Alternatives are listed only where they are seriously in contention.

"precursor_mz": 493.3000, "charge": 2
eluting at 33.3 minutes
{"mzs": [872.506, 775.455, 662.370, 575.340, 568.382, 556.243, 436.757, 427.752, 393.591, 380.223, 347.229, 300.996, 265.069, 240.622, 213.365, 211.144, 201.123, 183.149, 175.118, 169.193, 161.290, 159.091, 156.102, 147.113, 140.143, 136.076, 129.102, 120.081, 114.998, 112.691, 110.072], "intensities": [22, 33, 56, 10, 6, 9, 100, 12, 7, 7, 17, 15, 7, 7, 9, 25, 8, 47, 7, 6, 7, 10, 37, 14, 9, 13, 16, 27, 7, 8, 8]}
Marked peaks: y(7)(2+) at 436.76 | y(5) at 662.37 | a(2) at 183.15 | y(6) at 775.46 | b(2) at 211.14 | y(7) at 872.51 | y(2) at 347.23 | y(1)-18 at 129.10 | y(1) at 147.11 | y(7)-18(2+) at 427.75 | y(4) at 575.34 | internal LS at 201.12
Peptide candidates:
  IPLSVEK(+72.02)K, probability 0.90
Mods: lactylation on K7; Molecular formula: C45H80N10O14; Calculated mass: 984.5855 Da; Mass error: -0.1 ppm; Share of listed intensity explained: 64%; Protein match: Acetyl-CoA carboxylase isoform X1 (LOC113213728, A0A6J1T6Z1); Observed mass: 984.585 Da; Order taken from the database: V5-E6

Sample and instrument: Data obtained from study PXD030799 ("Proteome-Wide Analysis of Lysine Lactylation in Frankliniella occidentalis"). The material is from Frankliniella sp. BIOUG14947-G11. Conditions of this sample: material: whole insect; extract: anti-lactyllysine immunoaffinity enrichment. Peptides were generated by digestion with trypsin. Run on Q Exactive HF, fragmented with HCD.